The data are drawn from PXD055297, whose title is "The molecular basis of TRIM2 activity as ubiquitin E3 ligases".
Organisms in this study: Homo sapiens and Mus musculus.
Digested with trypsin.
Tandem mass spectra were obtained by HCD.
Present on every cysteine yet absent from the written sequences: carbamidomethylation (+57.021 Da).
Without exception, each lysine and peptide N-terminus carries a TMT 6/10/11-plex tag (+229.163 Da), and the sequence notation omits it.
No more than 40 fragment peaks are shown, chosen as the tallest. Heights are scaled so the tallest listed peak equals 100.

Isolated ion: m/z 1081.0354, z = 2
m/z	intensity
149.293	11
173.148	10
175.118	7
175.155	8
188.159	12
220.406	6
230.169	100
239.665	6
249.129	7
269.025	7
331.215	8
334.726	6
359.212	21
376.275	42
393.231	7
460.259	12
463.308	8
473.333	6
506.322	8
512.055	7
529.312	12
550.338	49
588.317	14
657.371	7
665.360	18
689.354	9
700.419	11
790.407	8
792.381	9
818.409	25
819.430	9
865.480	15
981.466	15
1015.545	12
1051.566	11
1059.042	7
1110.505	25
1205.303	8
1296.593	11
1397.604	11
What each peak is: tag ion at 230.169; y3 at 550.338; y1 at 376.275; b7 at 1110.505; b5 at 818.409; b1 at 359.212; y4 at 665.360; b6 at 981.466; y6 at 865.480; b3 at 588.317; b2 at 460.259; b8 at 1296.593; y7 at 1051.566; b4 at 689.354; y2 at 463.308; a1 at 331.215; a5 at 790.407
Sequence: ETQTEYEWTVDSSK [firm, 99%]
Mods: only the fixed ones
Formula: C89[13C]8H147N19[15N]2O34
Theoretical neutral mass: 2160.0628 Da
Precursor error: -3.0 ppm
Protein: Desmoplakin (Dsp, E9Q557)
Neutral mass: 2160.056 Da
Order not fixed by the main ion series: T9-V10